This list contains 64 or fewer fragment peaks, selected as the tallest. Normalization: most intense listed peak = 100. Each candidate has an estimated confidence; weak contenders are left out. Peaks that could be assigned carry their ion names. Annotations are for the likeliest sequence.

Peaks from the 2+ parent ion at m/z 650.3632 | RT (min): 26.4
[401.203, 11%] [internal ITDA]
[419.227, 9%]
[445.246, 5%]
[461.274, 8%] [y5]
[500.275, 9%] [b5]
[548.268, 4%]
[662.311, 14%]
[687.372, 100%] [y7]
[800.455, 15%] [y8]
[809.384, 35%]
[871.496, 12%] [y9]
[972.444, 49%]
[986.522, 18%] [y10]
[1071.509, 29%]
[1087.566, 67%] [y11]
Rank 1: VITDAIPETVGGK - very high
Mods: none
Theoretical neutral mass: 1298.7082 Da
Intensity explained: 62%
Bonds covered: 6 of 12
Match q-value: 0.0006
Neutral mass: 1298.712 Da
Residues whose order the peaks leave open: V1-I2, P7-E8, T9-K13
Probable co-eluting peptide: INVYFNEASGGK (2+, m/z 649.82): y5 = 419.227, y6 = 548.268, y7 = 662.311, y8 = 809.384, y9 = 972.444

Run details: Sample species: Arabidopsis thaliana. Recorded for this sample: material: rosette leaf, StrepTactin affinity eluate. Digestion enzyme: trypsin. Instrument | Q Exactive.